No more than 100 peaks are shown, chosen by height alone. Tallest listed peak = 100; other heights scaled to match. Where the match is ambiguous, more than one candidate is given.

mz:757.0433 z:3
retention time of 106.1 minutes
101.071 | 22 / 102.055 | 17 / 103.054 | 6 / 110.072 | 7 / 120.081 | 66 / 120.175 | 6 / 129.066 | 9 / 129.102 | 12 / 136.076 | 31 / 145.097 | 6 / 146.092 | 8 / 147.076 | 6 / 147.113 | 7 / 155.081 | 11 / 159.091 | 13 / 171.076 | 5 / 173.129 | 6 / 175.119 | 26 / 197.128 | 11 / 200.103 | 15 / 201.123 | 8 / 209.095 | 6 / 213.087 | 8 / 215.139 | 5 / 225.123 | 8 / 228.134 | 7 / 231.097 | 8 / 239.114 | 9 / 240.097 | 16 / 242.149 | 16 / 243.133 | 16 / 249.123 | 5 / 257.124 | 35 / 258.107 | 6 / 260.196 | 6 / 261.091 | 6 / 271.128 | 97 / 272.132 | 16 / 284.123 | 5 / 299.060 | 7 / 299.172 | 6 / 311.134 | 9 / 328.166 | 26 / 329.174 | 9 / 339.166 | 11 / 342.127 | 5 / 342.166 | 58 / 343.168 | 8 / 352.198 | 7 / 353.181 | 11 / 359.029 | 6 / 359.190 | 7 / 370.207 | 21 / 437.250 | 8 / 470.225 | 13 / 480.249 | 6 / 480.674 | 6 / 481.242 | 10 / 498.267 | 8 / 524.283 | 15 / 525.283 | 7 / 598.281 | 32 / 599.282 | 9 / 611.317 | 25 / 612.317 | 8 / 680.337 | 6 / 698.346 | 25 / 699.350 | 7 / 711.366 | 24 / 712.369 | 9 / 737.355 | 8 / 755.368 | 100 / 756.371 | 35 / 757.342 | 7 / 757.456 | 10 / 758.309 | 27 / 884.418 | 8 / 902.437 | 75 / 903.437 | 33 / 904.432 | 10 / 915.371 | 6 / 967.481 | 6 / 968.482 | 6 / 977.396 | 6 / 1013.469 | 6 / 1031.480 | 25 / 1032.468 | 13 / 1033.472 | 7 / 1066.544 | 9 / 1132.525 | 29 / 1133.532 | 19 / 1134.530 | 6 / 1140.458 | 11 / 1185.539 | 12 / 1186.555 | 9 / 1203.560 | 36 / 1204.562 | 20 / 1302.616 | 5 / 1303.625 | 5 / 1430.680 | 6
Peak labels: y1 +R at 175.119, y3 +YV at 437.250, y4 +S at 524.283, y5 +S at 611.317, y6 +S at 698.346, y7 +G at 755.368, y8 +F at 902.437, y9 +E at 1031.480, y10 +T at 1132.525, y11 +A at 1203.560, y13 +QV at 1430.680, b2 +[Formyl]-EL at 271.128, b3 +A at 342.166, b4 +Q at 470.225, b5 +Q at 598.281, b6 +I at 711.366, b8 +QQ at 967.481, b9 +V at 1066.544, y6-H2O at 680.337, y7-H2O at 737.355, y8-H2O at 884.418, y9-H2O at 1013.469, y11-H2O at 1185.539, a2 at 243.133, internal AQ at 200.103, internal TE-H2O at 213.087, internal QV at 228.134, internal TE at 231.097, internal QI at 242.149, internal QQ at 257.124, internal QVA at 299.172, internal QQI at 370.207, internal QQIQ at 498.267, immonium Q at 101.071, immonium E at 102.055, immonium F at 120.081, immonium Y at 136.076, b2 13C at 272.132, b3 13C at 343.168, y4 13C at 525.283, b5 13C at 599.282, y5 13C at 612.317, y6 13C at 699.350, b6 13C at 712.369, y7 13C at 756.371, y8 13C at 903.437, b8 13C at 968.482, y10 13C at 1133.532, y10 13C2 at 1134.530, y11 13C at 1204.562
Proposed peptide: [Formyl]-ELAQQIQQVATEFGSSSYVR (90%)
Modified residues: formylation on the N-terminus | Theoretical neutral mass: 2268.1022 Da | Precursor mass error: +2.6 ppm | Explained intensity: 72% | Measured neutral mass: 2268.108 Da

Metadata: The sample was sourced from Drosophila melanogaster. Digest: trypsin. These are HCD spectra acquired on Q Exactive.